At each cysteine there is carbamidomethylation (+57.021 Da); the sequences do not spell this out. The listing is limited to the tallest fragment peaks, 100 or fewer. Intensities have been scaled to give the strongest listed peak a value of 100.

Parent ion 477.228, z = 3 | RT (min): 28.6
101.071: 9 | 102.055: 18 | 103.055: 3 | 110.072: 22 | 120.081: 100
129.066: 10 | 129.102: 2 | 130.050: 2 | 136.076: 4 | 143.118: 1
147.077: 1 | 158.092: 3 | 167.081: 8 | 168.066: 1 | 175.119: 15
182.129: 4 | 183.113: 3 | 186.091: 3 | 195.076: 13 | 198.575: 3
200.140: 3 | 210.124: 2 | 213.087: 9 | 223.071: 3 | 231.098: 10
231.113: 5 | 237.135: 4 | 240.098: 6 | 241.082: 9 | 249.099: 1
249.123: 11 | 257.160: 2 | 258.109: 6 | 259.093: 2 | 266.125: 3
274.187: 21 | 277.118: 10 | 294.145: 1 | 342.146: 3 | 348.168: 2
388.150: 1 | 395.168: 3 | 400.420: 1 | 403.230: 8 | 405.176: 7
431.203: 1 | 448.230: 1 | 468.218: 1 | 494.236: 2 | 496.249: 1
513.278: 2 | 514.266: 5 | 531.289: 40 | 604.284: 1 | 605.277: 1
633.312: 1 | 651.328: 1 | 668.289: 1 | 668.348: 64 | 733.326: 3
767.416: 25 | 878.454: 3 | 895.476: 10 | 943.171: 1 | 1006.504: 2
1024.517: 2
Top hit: EEFEQVHQEVR
Assignment confidence: 99%
Elemental formula: C61H92N18O22 | Protein match: Spectrin beta chain (A0A3Q0KNV9) | Residues: 1464-1474 | Organism: Schistosoma mansoni | Neutral mass: 1428.662 Da
Ion assignments: 101.071 immonium Q, 102.055 a1, 110.072 immonium H, 120.081 immonium F, 158.092 y1-NH3, 175.119 y1, 231.098 a2, 237.135 int VH, 240.098 int EQ-H2O, 241.082 b2-H2O, 249.123 int EF-CO, 257.160 y2-NH3, 258.109 int EQ, 259.093 b2, 266.125 int HQ, 274.187 y2, 277.118 int EF, 388.150 b3-H2O, 395.168 int HQE, 403.230 y3, 405.176 int FEQ, 494.236 int EQVH, 513.278 y4-H2O, 514.266 y4-NH3, 531.289 y4, 668.348 y5, 767.416 y6, 878.454 y7-NH3, 895.476 y7, 1006.504 y8-H2O, 1024.517 y8

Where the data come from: Species of origin: Schistosoma mansoni. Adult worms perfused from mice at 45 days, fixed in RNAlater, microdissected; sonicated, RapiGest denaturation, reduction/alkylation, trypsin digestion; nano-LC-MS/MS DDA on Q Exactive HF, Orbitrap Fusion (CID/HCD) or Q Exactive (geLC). Conditions of this sample: material: esophageal fragment; time: adult, 45 days after mouse infection. Protease: trypsin.